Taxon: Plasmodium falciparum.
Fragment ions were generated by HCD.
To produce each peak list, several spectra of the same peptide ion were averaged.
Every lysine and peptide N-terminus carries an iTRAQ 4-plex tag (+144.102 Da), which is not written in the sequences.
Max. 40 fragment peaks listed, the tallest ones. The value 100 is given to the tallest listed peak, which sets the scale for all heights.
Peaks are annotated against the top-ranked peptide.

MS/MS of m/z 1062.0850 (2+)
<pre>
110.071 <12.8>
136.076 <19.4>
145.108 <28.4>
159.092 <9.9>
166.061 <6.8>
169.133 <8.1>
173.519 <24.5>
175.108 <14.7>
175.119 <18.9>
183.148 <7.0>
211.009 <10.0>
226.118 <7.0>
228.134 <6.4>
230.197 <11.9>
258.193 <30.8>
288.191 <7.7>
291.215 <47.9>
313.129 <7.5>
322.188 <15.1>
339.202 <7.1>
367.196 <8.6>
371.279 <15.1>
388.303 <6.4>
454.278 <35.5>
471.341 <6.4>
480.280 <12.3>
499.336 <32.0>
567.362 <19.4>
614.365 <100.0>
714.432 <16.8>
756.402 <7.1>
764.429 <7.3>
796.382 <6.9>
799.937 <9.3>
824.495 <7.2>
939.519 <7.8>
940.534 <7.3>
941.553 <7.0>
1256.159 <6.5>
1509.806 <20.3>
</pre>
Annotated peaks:
  291.215 y1
  454.278 y2
  567.362 y3
  714.432 y4
  941.553 y6
  1509.806 y11
  258.193 b1
  371.279 b2
  499.336 b3
  614.365 b4
  824.495 b6
  939.519 b7
  230.197 a1
  471.341 a3
  228.134 int(NL)
  136.076 immonium Y
  145.108 cleaved tag
  940.534 b7 13C
Top candidate: LLQDPIDENNLFLYK (high)
PTMs: only the fixed ones | Theoretical neutral mass: 2122.1554 Da